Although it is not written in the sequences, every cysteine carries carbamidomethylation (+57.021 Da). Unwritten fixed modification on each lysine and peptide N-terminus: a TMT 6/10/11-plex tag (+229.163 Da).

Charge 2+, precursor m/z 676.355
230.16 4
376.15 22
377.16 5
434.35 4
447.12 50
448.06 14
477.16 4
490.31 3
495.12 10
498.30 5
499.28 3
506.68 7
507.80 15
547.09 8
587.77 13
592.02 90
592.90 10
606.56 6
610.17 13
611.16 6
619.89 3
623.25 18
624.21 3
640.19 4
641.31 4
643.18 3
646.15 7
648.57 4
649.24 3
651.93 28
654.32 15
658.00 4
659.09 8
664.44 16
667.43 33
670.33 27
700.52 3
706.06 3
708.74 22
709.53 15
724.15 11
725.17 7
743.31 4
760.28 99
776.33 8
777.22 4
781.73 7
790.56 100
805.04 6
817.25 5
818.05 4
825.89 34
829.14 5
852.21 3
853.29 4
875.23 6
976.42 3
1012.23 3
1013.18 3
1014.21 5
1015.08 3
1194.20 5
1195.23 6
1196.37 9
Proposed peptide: SCN[Deamidated]NVGNK
Estimated confidence: 0.98
Close rivals: none in contention
Modified residues: deamidation on N3 | Chemical formula: C49[13C]8H96N14[15N]2O19S | Theoretical neutral mass: 1350.6967 Da | Share of listed intensity explained: 35% | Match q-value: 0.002 | Measured neutral mass: 1350.695 Da | Order not fixed by the main ion series: S1-C2
Matched peaks:
230.16 4 "unassigned"
376.15 22 "y1"
377.16 5 "y1 isotope"
434.35 4 "unassigned"
447.12 50 "unassigned"
448.06 14 "unassigned"
477.16 4 "b2"
490.31 3 "y2"
495.12 10 "unassigned"
498.30 5 "unassigned"
499.28 3 "unassigned"
506.68 7 "unassigned"
507.80 15 "unassigned"
547.09 8 "y3"
587.77 13 "unassigned"
592.02 90 "b3"
592.90 10 "b3 isotope"
606.56 6 "unassigned"
610.17 13 "unassigned"
611.16 6 "unassigned"
619.89 3 "unassigned"
623.25 18 "unassigned"
624.21 3 "unassigned"
640.19 4 "unassigned"
641.31 4 "unassigned"
643.18 3 "unassigned"
646.15 7 "y4"
648.57 4 "unassigned"
649.24 3 "unassigned"
651.93 28 "unassigned"
654.32 15 "unassigned"
658.00 4 "unassigned"
659.09 8 "unassigned"
664.44 16 "unassigned"
667.43 33 "precursor-18^2"
670.33 27 "unassigned"
700.52 3 "unassigned"
706.06 3 "b4"
708.74 22 "unassigned"
709.53 15 "unassigned"
724.15 11 "unassigned"
725.17 7 "unassigned"
743.31 4 "y5-17"
760.28 99 "y5"
776.33 8 "unassigned"
777.22 4 "unassigned"
781.73 7 "unassigned"
790.56 100 "unassigned"
805.04 6 "b5"
817.25 5 "unassigned"
818.05 4 "unassigned"
825.89 34 "unassigned"
829.14 5 "unassigned"
852.21 3 "unassigned"
853.29 4 "unassigned"
875.23 6 "y6"
976.42 3 "b7"
1012.23 3 "unassigned"
1013.18 3 "unassigned"
1014.21 5 "unassigned"
1015.08 3 "unassigned"
1194.20 5 "unassigned"
1195.23 6 "unassigned"
1196.37 9 "unassigned"

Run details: Origin (species): Mus musculus. Cleaved with trypsin. Dissociation method: CID. The fragment scans are low resolution (about ±0.5 m/z).